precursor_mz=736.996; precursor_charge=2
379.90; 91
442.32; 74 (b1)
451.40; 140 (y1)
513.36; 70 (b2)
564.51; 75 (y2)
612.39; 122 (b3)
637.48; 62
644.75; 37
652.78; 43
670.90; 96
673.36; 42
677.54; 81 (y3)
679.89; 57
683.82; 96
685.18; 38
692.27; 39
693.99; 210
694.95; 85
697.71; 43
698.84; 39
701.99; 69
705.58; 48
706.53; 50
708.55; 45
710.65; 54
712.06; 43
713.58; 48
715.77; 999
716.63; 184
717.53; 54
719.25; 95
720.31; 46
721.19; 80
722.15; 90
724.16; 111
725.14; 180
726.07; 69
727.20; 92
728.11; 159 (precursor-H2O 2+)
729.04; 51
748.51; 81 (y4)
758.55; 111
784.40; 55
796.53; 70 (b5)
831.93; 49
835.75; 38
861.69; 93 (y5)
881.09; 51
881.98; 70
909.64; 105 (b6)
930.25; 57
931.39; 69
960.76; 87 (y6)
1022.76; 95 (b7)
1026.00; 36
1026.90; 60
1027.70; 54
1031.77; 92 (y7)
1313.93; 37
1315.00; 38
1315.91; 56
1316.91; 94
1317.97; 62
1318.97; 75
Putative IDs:
#1 [TMTpro]-HAVLALLK[TMTpro]	0.99
PTMs: a TMTpro tag on the N-terminus and a TMTpro tag on K8; Formula: C57[13C]14H123N13[15N]4O15; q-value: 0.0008; Neutral mass: 1471.977 Da; Order not fixed by the main ion series: none

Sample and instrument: This sample is of Homo sapiens origin. Recorded for this sample: strain: HEK293A; material: cells; extract: streptavidin pulldown of biotinylated proteins; multiplexed conditions: Galphaq(Q209L)-TurboID, Galphaq(wild type)-TurboID, TurboID-CaaX control. For digestion, trypsin was used. Note that the data were acquired on Orbitrap Fusion with CID fragmentation. Low-resolution MS/MS; allow 0.5 m/z on fragment masses.